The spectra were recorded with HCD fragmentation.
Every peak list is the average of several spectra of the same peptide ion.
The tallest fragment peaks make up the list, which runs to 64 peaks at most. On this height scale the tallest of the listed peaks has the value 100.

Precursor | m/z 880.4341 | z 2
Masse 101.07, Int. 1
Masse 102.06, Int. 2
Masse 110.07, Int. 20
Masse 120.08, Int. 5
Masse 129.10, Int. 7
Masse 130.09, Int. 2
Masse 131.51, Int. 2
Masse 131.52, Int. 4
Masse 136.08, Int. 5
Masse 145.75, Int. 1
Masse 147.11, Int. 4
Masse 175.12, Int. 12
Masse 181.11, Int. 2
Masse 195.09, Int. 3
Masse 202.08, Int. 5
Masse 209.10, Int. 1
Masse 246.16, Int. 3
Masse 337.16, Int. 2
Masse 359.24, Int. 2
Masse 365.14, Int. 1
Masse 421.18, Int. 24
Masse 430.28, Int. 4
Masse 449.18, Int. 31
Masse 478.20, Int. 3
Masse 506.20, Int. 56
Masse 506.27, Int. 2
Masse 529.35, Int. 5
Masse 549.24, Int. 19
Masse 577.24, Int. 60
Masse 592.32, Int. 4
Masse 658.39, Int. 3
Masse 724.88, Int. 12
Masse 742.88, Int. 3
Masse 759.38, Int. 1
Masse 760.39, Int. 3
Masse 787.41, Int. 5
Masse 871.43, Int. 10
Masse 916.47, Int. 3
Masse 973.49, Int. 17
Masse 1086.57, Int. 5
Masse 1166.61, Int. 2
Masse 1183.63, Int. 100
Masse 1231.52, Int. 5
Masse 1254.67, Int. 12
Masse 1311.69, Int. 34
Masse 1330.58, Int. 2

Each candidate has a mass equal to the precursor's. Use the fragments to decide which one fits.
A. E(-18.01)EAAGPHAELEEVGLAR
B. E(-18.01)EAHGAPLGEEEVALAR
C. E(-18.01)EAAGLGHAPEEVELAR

(B)
Ion matches (b and y): 6 for A, 20 for B and 5 for C.

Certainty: 0.99
Annotated peaks:
1183.63: y11
577.24: b6
506.20: b5
1311.69: y13
449.18: b4
421.18: a4
110.07: immonium H
549.24: a6
973.49: y9
1254.67: y12
724.88: y14++
175.12: y1
871.43: precursor-H2O++
529.35: y5
1231.52: b12
1086.57: y10
430.28: y4
592.32: y11++
658.39: y6
246.16: y2
478.20: a5
916.47: y8
195.09: int. HG
760.39: y15++
359.24: y3
1166.61: y11-NH3
337.16: int. AHGA
181.11: int. AH-CO
102.06: immonium E
1330.58: b13
209.10: int. AH